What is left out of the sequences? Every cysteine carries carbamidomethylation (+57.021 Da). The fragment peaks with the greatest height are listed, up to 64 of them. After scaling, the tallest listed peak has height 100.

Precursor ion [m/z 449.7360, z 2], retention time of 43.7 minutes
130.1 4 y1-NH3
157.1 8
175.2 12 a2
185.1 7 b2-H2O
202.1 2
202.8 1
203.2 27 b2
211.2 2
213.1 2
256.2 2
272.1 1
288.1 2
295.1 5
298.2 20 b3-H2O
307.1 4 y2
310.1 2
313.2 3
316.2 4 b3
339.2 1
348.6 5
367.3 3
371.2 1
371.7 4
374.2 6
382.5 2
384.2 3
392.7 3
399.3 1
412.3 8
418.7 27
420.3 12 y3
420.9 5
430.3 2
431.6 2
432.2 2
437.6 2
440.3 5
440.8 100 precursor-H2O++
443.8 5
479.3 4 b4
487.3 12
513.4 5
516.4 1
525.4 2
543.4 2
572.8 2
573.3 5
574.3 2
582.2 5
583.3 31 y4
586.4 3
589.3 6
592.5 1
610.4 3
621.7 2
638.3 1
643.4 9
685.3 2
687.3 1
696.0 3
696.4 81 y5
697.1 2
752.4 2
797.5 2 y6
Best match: TTLYICK
How sure: 0.99
Formula: C40H67N9O12S | Monoisotopic mass: 897.4630 Da | Mass error: -6.2 ppm | Matched intensity: 62% | Cleavages seen: 5 of 6 | From protein: Ammonium transporter (AB1Y20_005113, A0AB34J2F3) | Order taken from the database: C6-K7

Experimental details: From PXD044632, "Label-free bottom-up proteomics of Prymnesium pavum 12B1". The sample originates from Prymnesium parvum. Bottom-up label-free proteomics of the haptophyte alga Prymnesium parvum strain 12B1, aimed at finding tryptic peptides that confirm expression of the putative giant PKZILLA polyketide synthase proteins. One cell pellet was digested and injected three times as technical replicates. The sample was digested using trypsin. For these measurements the instrument was Orbitrap Fusion and fragmentation was done by CID. The fragment scans are low resolution (about ±0.5 m/z).